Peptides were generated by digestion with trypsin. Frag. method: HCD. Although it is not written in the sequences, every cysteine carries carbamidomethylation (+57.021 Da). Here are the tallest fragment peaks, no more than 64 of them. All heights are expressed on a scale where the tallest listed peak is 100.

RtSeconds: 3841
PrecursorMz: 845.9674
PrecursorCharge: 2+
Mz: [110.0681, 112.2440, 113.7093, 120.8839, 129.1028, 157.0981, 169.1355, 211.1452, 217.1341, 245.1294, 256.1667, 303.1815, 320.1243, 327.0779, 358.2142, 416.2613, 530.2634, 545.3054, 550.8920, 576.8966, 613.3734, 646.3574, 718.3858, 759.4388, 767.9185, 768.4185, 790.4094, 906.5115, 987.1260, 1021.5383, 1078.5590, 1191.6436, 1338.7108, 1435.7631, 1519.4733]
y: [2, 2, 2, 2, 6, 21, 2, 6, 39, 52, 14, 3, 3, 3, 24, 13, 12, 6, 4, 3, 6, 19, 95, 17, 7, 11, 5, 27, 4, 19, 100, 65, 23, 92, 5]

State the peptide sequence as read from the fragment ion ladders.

The uncharged mass of the precursor at m/z 845.9674 (2+) is 1689.920 Da.

y-ion series, C-terminus onward, starting at 19.018 (water plus a proton):
y2 303.1815: +284.1637 = a gap, perhaps Q + R
y3 416.2613: +113.0798 = L/I
y4 545.3054: +129.0441 = E
y5 646.3574: +101.0520 = T
y6 759.4388: +113.0814 = L/I
y7 906.5115: +147.0727 = F
y8 1021.5383: +115.0268 = D
y9 1078.5590: +57.0207 = G
y10 1191.6436: +113.0846 = L/I
y11 1338.7108: +147.0672 = F
y12 1435.7631: +97.0523 = P
Difference between MH+ and the last y ion: 255.16 = a gap, perhaps R + V

The b ladder begins at 1.007 (a proton) and is read from the N-terminus:
b 157.0981: +156.0908 = a gap, perhaps R, or G + V
b 256.1667: +99.0686 = V
b 613.3734: +357.2067 = a stretch of undetermined residues

Partial sequence: (156.0908 Da)VPFLGDFLTEL(284.1637 Da). L is written for L/I.

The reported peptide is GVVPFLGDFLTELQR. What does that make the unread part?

156.0908 = GV (calculated 156.090)
284.1637 = QR (calculated 284.160)
The whole peptide comes to 1689.909 Da, against 1689.920 measured.

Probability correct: 0.99
Matched peaks: 129.1028 = a2 | 157.0981 = b2 | 217.1341 = internal PF-28 | 245.1294 = internal PF | 256.1667 = b3 | 303.1815 = y2 | 320.1243 = internal GDF | 358.2142 = internal PFL | 416.2613 = y3 | 530.2634 = internal PFLGD | 545.3054 = y4 | 613.3734 = b6 | 646.3574 = y5 | 718.3858 = y12^2 | 759.4388 = y6 | 767.9185 = y13^2 | 768.4185 = y13^2 iso1 | 906.5115 = y7 | 1021.5383 = y8 | 1078.5590 = y9 | 1191.6436 = y10 | 1338.7108 = y11 | 1435.7631 = y12